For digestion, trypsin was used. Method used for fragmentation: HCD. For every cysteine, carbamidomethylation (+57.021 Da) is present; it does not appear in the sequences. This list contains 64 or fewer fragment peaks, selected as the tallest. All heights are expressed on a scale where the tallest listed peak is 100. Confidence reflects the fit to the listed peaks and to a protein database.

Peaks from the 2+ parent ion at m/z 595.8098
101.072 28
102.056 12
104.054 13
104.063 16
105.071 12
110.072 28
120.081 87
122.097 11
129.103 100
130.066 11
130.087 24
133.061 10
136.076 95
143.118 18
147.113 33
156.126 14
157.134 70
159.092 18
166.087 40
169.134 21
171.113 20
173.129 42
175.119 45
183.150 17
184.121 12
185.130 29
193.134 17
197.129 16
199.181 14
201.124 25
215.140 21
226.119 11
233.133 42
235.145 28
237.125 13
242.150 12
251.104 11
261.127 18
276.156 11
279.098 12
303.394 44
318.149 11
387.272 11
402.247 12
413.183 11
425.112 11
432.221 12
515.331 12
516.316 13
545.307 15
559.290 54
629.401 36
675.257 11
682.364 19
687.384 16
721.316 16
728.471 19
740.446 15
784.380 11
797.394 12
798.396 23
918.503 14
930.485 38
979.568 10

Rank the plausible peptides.
* M[+15.9949]LGWKPWEK | 99%

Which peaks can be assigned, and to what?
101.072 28 none
102.056 12 imm E
104.054 13 imm M
104.063 16 none
105.071 12 none
110.072 28 none
120.081 87 none
122.097 11 none
129.103 100 y1-18
130.066 11 none
130.087 24 y1-17
133.061 10 none
136.076 95 none
143.118 18 none
147.113 33 y1
156.126 14 none
157.134 70 none
159.092 18 imm W
166.087 40 none
169.134 21 none
171.113 20 none
173.129 42 none
175.119 45 none
183.150 17 none
184.121 12 none
185.130 29 none
193.134 17 none
197.129 16 b2-64
199.181 14 none
201.124 25 none
215.140 21 none
226.119 11 none
233.133 42 a2
235.145 28 none
237.125 13 none
242.150 12 none
251.104 11 none
261.127 18 b2
276.156 11 y2
279.098 12 none
303.394 44 none
318.149 11 b3
387.272 11 none
402.247 12 none
413.183 11 none
425.112 11 none
432.221 12 none
515.331 12 none
516.316 13 none
545.307 15 none
559.290 54 y4
629.401 36 none
675.257 11 none
682.364 19 none
687.384 16 y5
721.316 16 none
728.471 19 none
740.446 15 none
784.380 11 none
797.394 12 none
798.396 23 none
918.503 14 none
930.485 38 y7
979.568 10 none

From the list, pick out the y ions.
y1, y2, y4, y5 and y7.

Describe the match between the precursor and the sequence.
The error is +8.1 ppm, given a calculated m/z of 595.8050.

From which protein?
NADH dehydrogenase (Ubiquinone) 13 kDa B subunit (ND-13B, Q9VTB4), residues 94 to 102.